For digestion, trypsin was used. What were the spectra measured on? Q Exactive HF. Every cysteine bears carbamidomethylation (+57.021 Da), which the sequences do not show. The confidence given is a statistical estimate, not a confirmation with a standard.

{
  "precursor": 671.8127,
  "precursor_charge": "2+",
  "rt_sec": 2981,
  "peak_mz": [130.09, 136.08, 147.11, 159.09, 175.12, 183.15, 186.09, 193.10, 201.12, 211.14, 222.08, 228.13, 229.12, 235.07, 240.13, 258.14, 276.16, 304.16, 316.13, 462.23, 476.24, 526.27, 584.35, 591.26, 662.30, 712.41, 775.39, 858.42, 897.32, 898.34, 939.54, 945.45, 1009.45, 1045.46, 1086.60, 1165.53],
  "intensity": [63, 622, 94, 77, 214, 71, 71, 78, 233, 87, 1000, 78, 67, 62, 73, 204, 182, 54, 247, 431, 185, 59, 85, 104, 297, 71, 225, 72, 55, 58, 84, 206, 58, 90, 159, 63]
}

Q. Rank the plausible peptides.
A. IGYSM(+15.99)IADAEEK, 99%

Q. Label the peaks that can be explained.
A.
* 136.08 = imm. Y
* 662.30 = y6
* 775.39 = y7
* 945.45 = y9-CH4SO
* 258.14 = y2-H2O
* 476.24 = y4
* 276.16 = y2
* 591.26 = y5
* 147.11 = y1
* 858.42 = y8-CH4SO
* 130.09 = y1-NH3
* 1165.53 = y11-CH4SO
* 1009.45 = y9

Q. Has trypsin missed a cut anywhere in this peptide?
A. No.